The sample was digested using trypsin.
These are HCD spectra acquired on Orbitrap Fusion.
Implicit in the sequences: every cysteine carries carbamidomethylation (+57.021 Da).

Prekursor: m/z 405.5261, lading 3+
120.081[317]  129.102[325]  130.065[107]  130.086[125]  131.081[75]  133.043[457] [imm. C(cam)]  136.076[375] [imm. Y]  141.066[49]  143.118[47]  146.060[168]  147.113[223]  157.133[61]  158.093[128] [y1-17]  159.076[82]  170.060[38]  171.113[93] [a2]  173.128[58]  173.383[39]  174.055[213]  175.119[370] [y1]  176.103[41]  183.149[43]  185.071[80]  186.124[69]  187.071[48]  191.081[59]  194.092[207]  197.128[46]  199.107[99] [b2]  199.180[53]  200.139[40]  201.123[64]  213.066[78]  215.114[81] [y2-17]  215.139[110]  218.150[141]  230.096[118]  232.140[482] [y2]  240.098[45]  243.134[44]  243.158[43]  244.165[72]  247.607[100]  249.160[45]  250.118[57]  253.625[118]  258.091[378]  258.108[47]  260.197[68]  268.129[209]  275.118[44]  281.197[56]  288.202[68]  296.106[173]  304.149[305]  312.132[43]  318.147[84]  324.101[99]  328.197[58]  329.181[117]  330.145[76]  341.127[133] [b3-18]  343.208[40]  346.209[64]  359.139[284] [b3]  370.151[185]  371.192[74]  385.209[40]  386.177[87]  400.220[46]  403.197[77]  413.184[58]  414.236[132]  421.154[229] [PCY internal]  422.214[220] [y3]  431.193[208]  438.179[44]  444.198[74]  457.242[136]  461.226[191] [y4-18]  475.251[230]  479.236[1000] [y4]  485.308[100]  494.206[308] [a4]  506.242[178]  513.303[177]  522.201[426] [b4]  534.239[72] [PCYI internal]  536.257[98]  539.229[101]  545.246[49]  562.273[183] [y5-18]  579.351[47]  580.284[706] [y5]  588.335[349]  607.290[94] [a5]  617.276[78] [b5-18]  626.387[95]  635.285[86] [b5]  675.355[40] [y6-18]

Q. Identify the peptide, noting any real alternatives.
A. TPCYITGW(kyn)GR
Estimated probability: 0.90